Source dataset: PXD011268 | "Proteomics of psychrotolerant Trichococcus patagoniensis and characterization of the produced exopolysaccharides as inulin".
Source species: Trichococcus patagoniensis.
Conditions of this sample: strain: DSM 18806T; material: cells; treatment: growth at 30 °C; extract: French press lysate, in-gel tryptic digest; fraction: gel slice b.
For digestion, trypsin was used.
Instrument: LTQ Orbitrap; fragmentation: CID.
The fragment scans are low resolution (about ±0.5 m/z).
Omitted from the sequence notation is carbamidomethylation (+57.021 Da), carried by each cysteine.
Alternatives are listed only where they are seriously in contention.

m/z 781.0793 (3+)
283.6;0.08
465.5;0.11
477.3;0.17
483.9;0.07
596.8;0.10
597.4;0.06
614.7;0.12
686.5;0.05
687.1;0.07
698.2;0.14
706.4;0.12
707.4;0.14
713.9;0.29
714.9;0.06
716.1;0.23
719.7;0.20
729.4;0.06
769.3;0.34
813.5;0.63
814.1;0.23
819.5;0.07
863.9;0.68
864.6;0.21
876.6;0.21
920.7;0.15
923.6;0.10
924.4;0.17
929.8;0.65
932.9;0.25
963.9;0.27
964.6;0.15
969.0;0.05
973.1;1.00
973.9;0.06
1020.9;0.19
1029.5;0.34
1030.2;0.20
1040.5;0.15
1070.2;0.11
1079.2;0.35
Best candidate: AIVLSMTPAERENPELLSQSR [99%]
Modified residues: none | Calculated mass: 2340.2107 Da | Error: +2.3 ppm | Share of listed intensity explained: 58% | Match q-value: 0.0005 | Species: Trichococcus patagoniensis | Observed mass: 2340.216 Da
Fragment annotation: y8 2+ at 465.5; y4 at 477.3; b6-H2O at 597.4; y6-NH3 at 686.5; y18 3+ at 687.1; y12 2+ at 729.4; b8 or y14 2+ at 813.5; y15 2+ at 863.9; b16 2+ at 876.6; y16-H2O 2+ at 920.7; y16 2+ or y8 at 929.8; b17 2+ at 932.9; y17 2+ at 973.1; y18 2+ at 1029.5; b19 2+ at 1040.5; y19-H2O 2+ at 1070.2; y19 2+ at 1079.2